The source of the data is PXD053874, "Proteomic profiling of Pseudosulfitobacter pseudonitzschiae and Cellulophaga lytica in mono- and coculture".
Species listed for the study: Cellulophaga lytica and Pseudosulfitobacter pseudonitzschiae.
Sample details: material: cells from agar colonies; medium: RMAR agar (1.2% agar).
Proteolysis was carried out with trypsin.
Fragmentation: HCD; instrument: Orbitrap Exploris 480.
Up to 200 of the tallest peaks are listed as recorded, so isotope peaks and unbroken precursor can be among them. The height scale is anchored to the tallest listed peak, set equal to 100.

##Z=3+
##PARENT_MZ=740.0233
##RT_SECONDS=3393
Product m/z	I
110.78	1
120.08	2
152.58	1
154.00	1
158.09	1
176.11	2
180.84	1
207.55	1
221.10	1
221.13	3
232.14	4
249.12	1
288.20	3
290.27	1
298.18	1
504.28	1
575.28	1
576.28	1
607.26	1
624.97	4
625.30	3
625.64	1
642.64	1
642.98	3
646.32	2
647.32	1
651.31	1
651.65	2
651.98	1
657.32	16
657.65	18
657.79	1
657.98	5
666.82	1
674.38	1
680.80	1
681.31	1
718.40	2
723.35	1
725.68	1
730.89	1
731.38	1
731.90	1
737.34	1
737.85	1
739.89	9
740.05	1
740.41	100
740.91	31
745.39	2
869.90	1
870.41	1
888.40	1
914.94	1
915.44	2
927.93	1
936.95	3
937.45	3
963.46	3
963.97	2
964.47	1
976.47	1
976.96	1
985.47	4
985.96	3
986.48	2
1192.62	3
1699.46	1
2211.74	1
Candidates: {"FTPPNALTEFGFLVAEVDGR, carrying a calcium ion in place of two protons (+37.947 Da) at an undetermined site": 0.40}
Observed mass: 2217.048 Da
Labelled peaks:
mz,ion
657.65,y(18)+++ M+1
657.32,y(18)+++
657.98,y(18)+++ M+2
232.14,y(2)
985.47,y(18)++
624.97,y(17)+++
937.45,y(17)++ M+1
936.95,y(17)++
221.13,a(2)
1192.62,y(11)-NH3
625.30,y(17)+++ M+1
646.32,y(6)
120.08,immonium F
745.39,y(7)
976.96,y(18)-NH3++
976.47,y(18)-H2O++
927.93,y(17)-H2O++
249.12,b(2)
625.64,y(17)+++ M+2
647.32,y(6) M+1
888.40,y(16)++
575.28,y(5)
158.09,y(1)-NH3